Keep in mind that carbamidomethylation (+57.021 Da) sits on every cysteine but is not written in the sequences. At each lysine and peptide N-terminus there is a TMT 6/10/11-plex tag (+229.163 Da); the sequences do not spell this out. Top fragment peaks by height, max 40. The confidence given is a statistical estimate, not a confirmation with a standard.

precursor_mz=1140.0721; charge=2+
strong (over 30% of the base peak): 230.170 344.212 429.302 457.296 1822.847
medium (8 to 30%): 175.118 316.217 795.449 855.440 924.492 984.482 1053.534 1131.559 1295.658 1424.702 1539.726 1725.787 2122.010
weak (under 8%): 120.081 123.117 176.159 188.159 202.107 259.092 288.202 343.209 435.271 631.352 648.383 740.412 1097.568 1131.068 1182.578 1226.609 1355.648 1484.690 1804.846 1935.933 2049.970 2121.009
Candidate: NLPGEDELEEEFNVFLR
Match confidence: near certain
Modifications: only the fixed ones | Monoisotopic mass: 2278.1320 Da | Precursor mass error: -1.0 ppm | Bond coverage: 14 of 16 | Source protein: Dynein heavy chain, cytoplasmic (NEMVEDRAFT_v1g241316, A7RXA1) | Position in protein: 3894-3910
Assigned peaks: 344.212: b1; 1822.847: y15; 457.296: b2; 429.302: a2; 230.170: whole tag; 1424.702: y11; 175.118: y1; 855.440: b6; 316.217: a1; 1131.559: parent-NH3++; 795.449: y6; 1053.534: y8; 1295.658: y10; 924.492: y7; 984.482: b7; 1725.787: y14; 1539.726: y12; 1935.933: y16; 120.081: imm. F; 1182.578: y9; 1097.568: b8; 740.412: b5; 435.271: y3; 1131.068: parent-H2O++; 1484.690: b11; 1226.609: b9; 648.383: y5; 1355.648: b10; 288.202: y2; 1804.846: y15-H2O; 259.092: int. EE; 631.352: y5-NH3

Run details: Sample species: Nematostella vectensis. Conditions of this sample: material: decellularized mesoglea (extracellular matrix). Digestion: trypsin. MS/MS acquired on Q Exactive.